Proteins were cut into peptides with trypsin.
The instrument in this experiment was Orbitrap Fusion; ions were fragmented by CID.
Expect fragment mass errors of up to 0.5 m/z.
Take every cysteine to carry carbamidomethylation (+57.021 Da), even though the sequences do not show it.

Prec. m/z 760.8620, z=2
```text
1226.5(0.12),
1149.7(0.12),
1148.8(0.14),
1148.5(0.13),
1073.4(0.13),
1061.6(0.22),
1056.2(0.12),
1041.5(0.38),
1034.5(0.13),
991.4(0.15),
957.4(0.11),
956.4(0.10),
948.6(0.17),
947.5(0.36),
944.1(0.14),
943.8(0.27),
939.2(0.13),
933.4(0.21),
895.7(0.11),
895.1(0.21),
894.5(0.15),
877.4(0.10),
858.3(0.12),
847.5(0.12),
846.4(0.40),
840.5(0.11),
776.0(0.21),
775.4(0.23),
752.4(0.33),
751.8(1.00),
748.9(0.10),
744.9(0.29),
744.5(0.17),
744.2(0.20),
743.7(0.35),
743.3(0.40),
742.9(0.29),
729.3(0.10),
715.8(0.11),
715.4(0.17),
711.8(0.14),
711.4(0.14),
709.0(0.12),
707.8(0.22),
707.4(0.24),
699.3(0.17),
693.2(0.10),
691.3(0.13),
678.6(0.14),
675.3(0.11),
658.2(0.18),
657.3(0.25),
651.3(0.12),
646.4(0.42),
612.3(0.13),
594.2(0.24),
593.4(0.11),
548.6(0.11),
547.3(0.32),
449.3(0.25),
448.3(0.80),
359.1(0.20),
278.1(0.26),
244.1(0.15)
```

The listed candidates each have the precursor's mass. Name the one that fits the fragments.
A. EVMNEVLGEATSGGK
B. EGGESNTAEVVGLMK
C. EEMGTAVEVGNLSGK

B. For the b and y ions, the match counts are 2 for A, 12 for B and 2 for C.

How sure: high
Fragment assignments:
278.1 y2
448.3 y4
547.3 y5
646.4 y6
775.4 y7
846.4 y8
947.5 y9
1061.6 y10
1148.5 y11
244.1 b3
675.3 b7
1073.4 b11
657.3 b7-H2O
729.3 b8-NH3
858.3 b9-NH3
956.4 b10-H2O
957.4 b10-NH3
1226.5 b13-NH3
751.8 precursor-H2O++
449.3 y4 isotope
847.5 y8 isotope
948.6 y9 isotope